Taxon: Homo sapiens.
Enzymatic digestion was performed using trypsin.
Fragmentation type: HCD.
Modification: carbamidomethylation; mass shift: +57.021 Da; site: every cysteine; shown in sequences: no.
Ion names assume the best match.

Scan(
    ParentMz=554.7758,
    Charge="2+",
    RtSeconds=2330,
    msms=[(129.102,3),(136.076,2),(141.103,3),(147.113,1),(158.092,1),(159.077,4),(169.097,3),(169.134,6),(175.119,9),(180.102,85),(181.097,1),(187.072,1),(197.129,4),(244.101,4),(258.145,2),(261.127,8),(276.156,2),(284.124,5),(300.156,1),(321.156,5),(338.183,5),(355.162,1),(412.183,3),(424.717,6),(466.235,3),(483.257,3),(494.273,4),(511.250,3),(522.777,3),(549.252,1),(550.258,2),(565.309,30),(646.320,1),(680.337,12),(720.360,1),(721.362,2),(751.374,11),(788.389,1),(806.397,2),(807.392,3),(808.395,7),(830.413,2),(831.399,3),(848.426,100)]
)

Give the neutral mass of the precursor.
First m/z − 1.00728, then × 2: 1107.537 Da.

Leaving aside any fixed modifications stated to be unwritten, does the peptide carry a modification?
Yes, list oxidation on M2.

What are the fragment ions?
175.119: y(1)+ +R; 338.183: y(2)+ +Y; 494.273: y(4)+ +GV; 565.309: y(5)+ +A; 680.337: y(6)+ +D; 751.374: y(7)+ +A; 848.426: y(8)+ +P; 424.717: y(8)++; 261.127: b(2)+ +LM(ox); 158.092: y(1)-NH3+; 321.156: y(2)-NH3+; 830.413: y(8)-H2O+; 831.399: y(8)-NH3+; 197.129: b(2)-CH4SO+; 522.777: parent-CH4SO++; 141.103: internal-PA-CO; 159.077: internal-AD-CO; 169.097: internal-PA; 187.072: internal-AD; 284.124: internal-PAD; 355.162: internal-PADA; 412.183: internal-PADAG; 511.250: internal-PADAGV; 136.076: imm(Y)

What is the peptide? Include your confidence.
#1 LM(ox)PADAGVYR [confident]

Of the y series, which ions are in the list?
y1, y2, y4, y5, y6, y7 and y8.

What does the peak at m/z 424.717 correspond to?
For m/z 424.717, the assignment is y(8)++: the last 8 residues (PADAGVYR), charge 2+.

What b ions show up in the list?
b2.